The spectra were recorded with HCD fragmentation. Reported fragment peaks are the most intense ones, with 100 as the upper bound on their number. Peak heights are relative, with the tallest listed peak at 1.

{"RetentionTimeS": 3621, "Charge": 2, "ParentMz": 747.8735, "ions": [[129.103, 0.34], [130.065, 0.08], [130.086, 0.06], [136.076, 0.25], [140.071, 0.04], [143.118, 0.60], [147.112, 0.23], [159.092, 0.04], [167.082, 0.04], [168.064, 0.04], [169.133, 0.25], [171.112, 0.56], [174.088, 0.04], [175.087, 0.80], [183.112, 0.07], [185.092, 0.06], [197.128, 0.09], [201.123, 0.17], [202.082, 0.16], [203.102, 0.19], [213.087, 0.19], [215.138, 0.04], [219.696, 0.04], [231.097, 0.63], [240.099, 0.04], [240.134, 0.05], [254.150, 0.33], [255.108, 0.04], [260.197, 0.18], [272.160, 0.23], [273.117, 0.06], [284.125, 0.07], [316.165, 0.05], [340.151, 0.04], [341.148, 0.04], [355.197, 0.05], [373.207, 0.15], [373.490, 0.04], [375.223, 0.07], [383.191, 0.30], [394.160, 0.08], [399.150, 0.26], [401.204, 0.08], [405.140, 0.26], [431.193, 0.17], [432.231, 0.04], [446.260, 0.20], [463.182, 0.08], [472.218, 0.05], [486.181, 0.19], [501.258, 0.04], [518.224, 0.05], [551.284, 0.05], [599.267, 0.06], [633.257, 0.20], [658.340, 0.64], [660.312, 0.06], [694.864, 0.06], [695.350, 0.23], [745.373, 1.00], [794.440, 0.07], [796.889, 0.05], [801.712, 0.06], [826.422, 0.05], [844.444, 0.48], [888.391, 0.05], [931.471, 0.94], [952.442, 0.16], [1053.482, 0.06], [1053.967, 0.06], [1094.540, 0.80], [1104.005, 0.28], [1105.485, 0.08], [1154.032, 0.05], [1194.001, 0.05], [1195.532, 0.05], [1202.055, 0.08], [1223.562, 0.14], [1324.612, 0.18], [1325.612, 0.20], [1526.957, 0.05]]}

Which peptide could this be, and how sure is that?
AVTEYSVSPDADLK (confidence 99%)

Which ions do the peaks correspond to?
745.373 is y7, 931.471 is y9, 1094.540 is y10, 658.340 is y6, 231.097 is int. TE, 143.118 is a2, 171.112 is b2, 844.444 is y8, 129.103 is y1-H2O, 254.150 is b3-H2O, 383.191 is b4-H2O, 399.150 is int. PDAD, 136.076 is immonium Y, 147.112 is y1, 272.160 is b3, 446.260 is y4, 213.087 is int. PD, 203.102 is int. TE-CO, 260.197 is y2, 201.123 is int. VT, 373.207 is a4, 394.160 is int. TEY, 401.204 is b4, 375.223 is y3, 183.112 is int. VT-H2O, 284.125 is int. PDA, 185.092 is int. SP, 130.086 is y1-NH3, 826.422 is y8-H2O, 167.082 is int. SP-H2O

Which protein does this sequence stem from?
2-oxoglutarate and iron-dependent oxygenase domain-containing protein 2 (OGFOD2, Q6N063), residues 111 to 124.

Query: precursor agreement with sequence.
Error in ppm: +5.0 (calculated m/z 747.8698).

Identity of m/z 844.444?
The peak at m/z 844.444 belongs to y8, i.e. the last 8 residues (VSPDADLK), charge 1+.

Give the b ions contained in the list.
b2, b3 and b4.